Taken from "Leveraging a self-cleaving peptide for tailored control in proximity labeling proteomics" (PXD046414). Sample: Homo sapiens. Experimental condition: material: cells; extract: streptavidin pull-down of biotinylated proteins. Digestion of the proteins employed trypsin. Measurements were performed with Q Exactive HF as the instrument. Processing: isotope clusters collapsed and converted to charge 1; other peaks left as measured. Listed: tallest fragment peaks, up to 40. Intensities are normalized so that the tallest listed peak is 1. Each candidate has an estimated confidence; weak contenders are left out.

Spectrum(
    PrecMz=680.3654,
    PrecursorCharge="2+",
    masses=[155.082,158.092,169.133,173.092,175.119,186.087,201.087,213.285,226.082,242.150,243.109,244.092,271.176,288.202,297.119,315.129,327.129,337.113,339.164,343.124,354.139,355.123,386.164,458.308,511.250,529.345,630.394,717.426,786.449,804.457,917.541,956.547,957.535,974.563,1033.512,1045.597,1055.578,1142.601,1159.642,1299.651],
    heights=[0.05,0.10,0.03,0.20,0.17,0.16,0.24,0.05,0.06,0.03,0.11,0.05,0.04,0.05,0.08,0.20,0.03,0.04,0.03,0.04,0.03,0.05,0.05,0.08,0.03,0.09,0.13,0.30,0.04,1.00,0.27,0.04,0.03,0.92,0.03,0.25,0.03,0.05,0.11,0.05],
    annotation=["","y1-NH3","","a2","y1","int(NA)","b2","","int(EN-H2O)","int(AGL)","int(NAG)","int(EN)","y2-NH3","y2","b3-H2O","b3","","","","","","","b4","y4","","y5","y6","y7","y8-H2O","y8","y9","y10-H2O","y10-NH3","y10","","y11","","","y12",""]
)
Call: AENAGLSSTAGLLR, 99%
Mods: none; Molecular formula: C56H98N18O21; Theoretical neutral mass: 1358.7154 Da; Error: +0.6 ppm; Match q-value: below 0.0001; From protein: Transcription factor JunB (JUNB, P17275); Protein positions: 305-318; Protein's organism: Homo sapiens; Measured neutral mass: 1358.716 Da; Order not shown by the fragments: A1-E2, G11-L12